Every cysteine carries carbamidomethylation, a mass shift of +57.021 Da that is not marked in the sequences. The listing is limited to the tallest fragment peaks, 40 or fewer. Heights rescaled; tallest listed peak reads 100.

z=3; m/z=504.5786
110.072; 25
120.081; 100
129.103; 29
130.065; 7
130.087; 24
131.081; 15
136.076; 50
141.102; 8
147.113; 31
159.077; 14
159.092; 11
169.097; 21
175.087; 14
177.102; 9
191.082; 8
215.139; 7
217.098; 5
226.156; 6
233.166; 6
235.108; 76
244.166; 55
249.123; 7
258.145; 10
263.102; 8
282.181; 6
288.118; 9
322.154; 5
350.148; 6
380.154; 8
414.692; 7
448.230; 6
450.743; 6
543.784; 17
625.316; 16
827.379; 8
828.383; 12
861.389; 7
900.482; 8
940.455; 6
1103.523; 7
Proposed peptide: DFYWERPELEK, fairly confident, 90%
Mods: none | Calculated monoisotopic mass: 1510.7092 Da | Bond coverage: 4 of 10 | From protein: DUF155 domain-containing protein (CELE_ZK1010.2, G5EEZ0) | Residues: 276-286 | Neutral mass: 1510.714 Da | Order not fixed by the main ion series: D1-F2, E5-E10
Peak labels:
  147.113 y1
  900.482 y7
  450.743 y7 2+
  543.784 y8 2+
  625.316 y9 2+
  263.102 b2
  129.103 y1-H2O
  130.087 y1-NH3
  258.145 y2-H2O
  235.108 a2
  322.154 internal YW-CO
  350.148 internal YW
  120.081 imm(F)
  136.076 imm(Y)
  159.092 imm(W)

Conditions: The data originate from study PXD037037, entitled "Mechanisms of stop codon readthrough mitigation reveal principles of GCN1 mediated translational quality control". The study's record names Caenorhabditis elegans and Homo sapiens. Protein digestion was performed with trypsin. Spectra were recorded on Q Exactive HF using HCD fragmentation.